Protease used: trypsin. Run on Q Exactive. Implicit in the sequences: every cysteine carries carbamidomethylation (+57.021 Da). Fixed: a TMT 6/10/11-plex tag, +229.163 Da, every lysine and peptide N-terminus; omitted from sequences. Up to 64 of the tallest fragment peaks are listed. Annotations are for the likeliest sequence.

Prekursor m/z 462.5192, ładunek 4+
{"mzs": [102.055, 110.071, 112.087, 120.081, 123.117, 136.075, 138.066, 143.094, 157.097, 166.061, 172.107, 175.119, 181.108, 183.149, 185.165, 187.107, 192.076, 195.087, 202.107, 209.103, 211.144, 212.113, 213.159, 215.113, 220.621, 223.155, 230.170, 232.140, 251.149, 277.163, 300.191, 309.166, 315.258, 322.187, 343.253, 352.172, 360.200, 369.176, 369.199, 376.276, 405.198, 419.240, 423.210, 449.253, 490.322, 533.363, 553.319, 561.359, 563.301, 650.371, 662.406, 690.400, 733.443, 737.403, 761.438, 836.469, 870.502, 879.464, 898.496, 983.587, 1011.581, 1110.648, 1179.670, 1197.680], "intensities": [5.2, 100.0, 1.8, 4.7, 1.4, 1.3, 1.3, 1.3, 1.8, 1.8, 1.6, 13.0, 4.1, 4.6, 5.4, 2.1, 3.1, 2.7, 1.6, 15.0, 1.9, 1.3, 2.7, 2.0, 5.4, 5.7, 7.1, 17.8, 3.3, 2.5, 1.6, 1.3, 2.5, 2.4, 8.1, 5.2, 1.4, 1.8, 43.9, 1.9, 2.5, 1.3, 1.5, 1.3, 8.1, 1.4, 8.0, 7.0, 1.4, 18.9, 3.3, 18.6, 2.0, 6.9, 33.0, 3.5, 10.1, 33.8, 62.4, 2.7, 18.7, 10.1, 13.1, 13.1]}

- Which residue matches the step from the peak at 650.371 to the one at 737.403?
  The gap comes to 87.032. The residue that fits is serine (S), residue mass 87.032.

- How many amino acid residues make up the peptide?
  The peptide is 15 residues long.

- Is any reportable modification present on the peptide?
  None to report.

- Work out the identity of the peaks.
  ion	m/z
y1	175.119
y2	232.140
y3	369.199
y4²⁺	220.621
y5	553.319
y5²⁺	277.163
y6	650.371
y7	737.403
y8	836.469
b1	343.253
b2	490.322
b3	561.359
b4	690.400
b5	761.438
b6	898.496
b7	1011.581
b8	1110.648
b9	1197.680
y2-NH3	215.113
y3-NH3	352.172
y4-NH3	423.210
y7-H2O²⁺	360.200
b9-H2O	1179.670
a1	315.258
a3	533.363
a4	662.406
a5	733.443
a6	870.502
a7	983.587
int. AH-CO	181.108
int. PL-CO	183.149
int. IV-CO	185.165
int. VS	187.107
int. HG	195.087
int. AH	209.103
int. PL	211.144
int. IV	213.159
int. HI-CO	223.155
int. HI	251.149
int. IVS	300.191
int. AHI	322.187
int. PLAH	419.240
imm E	102.055
imm H	110.071
imm R-NH3	112.087
imm F	120.081
tag ion	230.170

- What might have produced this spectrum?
  LFAEAHIVSPLAHGR [99%]

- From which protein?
  RBR-type E3 ubiquitin transferase (NEMVEDRAFT_v1g235509, A7SI45), residues 106 to 120.

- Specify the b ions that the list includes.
  b1, b2, b3, b4, b5, b6, b7, b8 and b9.

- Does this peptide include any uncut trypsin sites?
  No.